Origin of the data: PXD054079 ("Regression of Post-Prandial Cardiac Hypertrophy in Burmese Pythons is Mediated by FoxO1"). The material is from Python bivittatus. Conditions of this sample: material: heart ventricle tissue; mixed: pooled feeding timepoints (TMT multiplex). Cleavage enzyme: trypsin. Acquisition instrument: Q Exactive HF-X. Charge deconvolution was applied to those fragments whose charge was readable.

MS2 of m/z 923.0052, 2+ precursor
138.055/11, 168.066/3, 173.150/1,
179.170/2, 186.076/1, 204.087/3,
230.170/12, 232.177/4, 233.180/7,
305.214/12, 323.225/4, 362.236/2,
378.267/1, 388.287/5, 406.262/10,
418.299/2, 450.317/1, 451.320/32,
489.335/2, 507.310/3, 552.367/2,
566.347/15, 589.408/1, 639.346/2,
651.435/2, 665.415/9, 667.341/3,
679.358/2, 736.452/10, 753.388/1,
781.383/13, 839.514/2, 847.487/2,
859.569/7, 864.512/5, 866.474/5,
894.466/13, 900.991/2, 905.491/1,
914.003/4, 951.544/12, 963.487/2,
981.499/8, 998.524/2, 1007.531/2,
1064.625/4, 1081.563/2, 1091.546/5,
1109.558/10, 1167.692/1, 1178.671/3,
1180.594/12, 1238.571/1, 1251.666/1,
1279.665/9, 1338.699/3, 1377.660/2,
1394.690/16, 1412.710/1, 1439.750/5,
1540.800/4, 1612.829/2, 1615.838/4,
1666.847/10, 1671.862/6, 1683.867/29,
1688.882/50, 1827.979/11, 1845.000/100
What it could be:
- (tmtpro)-TTC(cam)NLSQAVDK(tmtpro): 0.99
PTMs: a TMTpro tag on the N-terminus, carbamidomethylation on C3 and a TMTpro tag on K11
Chemical formula: C65[13C]14H135N17[15N]4O26S
Calculated monoisotopic mass: 1843.9959 Da
Protein match: FAST kinase domain-containing protein 4 (TBRG4, A0A9F2R0V3)
Protein's organism: Python bivittatus
Termini: one end was not made by the enzyme
Residues the ladder does not order: none
What each peak is: 451.320 y1, 566.347 y2, 665.415 y3, 736.452 y4, 864.512 y5, 951.544 y6, 1064.625 y7, 1178.671 y8, 1338.699 y9, 1439.750 y10, 406.262 b1, 507.310 b2, 667.341 b3, 781.383 b4, 894.466 b5, 981.499 b6, 1109.558 b7, 1180.594 b8, 1279.665 b9, 1394.690 b10, 847.487 y5-NH3, 963.487 b6-H2O, 1091.546 b7-H2O, 1377.660 b10-NH3, 378.267 a1, 639.346 a3, 753.388 a4, 866.474 a5, 1081.563 a7, 1251.666 a9, 914.003 prec-H2O 2+, 1845.000 prec, 305.214 cleaved tag